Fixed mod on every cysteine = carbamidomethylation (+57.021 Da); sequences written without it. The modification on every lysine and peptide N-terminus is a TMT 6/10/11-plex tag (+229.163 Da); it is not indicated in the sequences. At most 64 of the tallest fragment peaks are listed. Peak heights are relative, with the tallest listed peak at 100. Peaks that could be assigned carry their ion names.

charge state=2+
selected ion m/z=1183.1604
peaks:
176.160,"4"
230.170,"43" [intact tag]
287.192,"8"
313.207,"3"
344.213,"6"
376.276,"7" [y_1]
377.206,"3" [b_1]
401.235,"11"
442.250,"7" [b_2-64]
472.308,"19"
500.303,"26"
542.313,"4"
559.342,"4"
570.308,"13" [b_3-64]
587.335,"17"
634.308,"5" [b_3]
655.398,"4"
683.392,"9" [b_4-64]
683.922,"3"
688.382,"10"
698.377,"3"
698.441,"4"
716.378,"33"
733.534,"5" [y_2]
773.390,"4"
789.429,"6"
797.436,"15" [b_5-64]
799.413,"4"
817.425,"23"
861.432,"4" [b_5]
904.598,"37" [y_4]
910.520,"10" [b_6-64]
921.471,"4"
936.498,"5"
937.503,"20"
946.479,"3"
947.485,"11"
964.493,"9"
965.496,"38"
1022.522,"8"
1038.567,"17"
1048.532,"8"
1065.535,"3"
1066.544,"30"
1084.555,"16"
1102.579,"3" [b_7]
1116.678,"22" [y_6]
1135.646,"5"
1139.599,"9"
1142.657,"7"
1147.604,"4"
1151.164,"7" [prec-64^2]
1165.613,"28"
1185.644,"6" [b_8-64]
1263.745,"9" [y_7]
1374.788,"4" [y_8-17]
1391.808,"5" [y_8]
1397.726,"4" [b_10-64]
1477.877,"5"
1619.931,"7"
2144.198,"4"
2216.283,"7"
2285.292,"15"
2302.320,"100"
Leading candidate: M[+15.9949]EQINIQFPDGNKK - 0.99
PTMs: oxidation on M1 | Formula: C96[13C]12H176N23[15N]3O30S | Precursor error: -0.7 ppm | Share of listed intensity explained: 28% | Protein's organism: Staphylococcus aureus | Precursor neutral mass: 2364.306 Da | Residues the ladder does not order: E2-Q3, I4-N5, P9-D10, G11-N12

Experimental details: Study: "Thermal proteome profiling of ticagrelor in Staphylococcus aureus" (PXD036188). The biological source of the sample is Staphylococcus aureus. Experimental condition: tmt mix: ticagrelor doses and temperatures (2D thermal proteome profiling). The sample was digested using trypsin. Measured on Q Exactive.